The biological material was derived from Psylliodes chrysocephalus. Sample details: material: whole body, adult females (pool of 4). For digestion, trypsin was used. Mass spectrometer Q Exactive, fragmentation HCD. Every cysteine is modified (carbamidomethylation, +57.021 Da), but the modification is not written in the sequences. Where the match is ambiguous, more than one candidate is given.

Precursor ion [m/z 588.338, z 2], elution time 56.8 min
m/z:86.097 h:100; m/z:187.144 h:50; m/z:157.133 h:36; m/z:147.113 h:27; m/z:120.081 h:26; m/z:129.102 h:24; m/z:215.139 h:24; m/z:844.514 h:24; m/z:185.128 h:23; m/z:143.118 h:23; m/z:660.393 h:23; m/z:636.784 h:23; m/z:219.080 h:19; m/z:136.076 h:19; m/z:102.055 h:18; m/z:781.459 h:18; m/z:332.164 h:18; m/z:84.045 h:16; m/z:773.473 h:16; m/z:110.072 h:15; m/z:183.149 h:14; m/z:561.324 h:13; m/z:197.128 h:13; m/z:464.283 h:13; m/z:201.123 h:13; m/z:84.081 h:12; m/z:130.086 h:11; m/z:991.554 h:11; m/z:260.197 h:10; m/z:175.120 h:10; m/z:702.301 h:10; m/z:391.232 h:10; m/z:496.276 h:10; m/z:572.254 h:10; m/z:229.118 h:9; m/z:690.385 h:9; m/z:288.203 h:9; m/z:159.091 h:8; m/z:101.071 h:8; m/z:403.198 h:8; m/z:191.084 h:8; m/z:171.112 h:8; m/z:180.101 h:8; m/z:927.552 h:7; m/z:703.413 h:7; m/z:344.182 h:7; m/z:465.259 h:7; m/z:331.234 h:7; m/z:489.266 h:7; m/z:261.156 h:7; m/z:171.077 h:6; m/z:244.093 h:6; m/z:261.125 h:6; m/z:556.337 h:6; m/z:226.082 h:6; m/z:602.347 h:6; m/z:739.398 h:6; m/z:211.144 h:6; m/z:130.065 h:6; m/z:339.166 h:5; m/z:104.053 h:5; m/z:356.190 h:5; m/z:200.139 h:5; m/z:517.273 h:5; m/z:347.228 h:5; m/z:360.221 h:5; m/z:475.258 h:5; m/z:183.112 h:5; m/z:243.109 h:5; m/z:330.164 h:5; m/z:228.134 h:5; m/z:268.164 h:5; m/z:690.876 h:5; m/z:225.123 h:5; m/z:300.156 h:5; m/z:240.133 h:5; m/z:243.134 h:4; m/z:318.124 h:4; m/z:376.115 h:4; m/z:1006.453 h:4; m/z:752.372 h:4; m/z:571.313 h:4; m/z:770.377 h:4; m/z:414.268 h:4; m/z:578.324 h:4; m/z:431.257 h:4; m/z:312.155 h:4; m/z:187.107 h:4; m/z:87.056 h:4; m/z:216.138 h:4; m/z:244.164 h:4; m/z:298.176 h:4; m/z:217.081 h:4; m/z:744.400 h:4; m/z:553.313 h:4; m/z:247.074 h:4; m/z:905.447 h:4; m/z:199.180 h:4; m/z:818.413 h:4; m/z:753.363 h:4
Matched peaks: y1 +K = 147.113, y2 +L = 260.197, y3 +A = 331.234, y5 +TE = 561.324, y6 +V = 660.393, y7 +L = 773.473, y8 +A = 844.514, y9 +M(ox) = 991.554, y9²⁺ = 496.276, b2 +AL = 185.128, b3 +M(ox) = 332.164, b4 +A = 403.198, y1-H2O = 129.102, y1-NH3 = 130.086, y9-CH4SO = 927.552, b3-CH4SO = 268.164, a2 = 157.133, parent-CH4SO²⁺ = 556.337, internal VTE-H2O = 312.155, internal VTE = 330.164, imm. E-H2O = 84.045, imm. K-NH3 = 84.081, imm. L/I = 86.097, imm. E = 102.055, imm. M = 104.053
Best hit: ALM(ox)ALVTEALK [99%]
Theoretical neutral mass: 1174.6631 Da | Matched intensity: 42% | Cleavages seen: 8 of 10 | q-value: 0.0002 | Protein match: Uncharacterized protein (PSYICH_LOCUS665, A0A9P0CKB1) | Measured neutral mass: 1174.661 Da | Stretches of unproven order: A1-L2, T7-E8